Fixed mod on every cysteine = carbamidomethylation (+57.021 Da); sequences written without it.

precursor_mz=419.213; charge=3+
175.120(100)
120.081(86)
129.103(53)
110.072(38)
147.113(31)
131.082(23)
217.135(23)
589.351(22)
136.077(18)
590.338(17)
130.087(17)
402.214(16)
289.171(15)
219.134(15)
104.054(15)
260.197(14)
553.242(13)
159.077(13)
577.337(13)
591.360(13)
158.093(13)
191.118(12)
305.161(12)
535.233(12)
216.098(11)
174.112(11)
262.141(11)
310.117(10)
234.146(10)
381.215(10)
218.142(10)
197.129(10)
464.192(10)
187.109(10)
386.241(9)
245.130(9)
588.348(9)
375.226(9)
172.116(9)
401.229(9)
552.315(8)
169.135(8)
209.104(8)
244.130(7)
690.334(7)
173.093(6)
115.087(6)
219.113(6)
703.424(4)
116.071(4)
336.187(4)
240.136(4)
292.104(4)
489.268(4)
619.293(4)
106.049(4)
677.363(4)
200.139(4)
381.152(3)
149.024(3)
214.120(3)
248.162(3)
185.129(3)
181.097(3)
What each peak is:
147.113: y1+ +K
262.141: y2+ +D
375.226: y3+ +L
489.268: y4+ +N
310.117: b3+ +GDH
381.152: b4+ +A
553.242: b6+ +TA
129.103: y1-H2O+
130.087: y1-NH3+
244.130: y2-H2O+
292.104: b3-H2O+
464.192: b5-H2O+
535.233: b6-H2O+
110.072: H immonium
Candidate peptides: {"GDHATAITNLDK": "very strong"}
Modifications: none; Formula: C52H86N16O20; Calculated monoisotopic mass: 1254.6204 Da; Matched intensity: 25%; Bonds covered: 7 of 11; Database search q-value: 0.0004; From protein: SGS-domain-containing protein (NCU01118, F5HGH3); Stretches of unproven order: G1-H3, T5-A6, I7-T8

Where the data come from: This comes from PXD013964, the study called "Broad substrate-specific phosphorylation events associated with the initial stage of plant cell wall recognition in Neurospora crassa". The sample material stems from Neurospora crassa. The enzyme used for digestion was trypsin. Spectrometer: Q Exactive.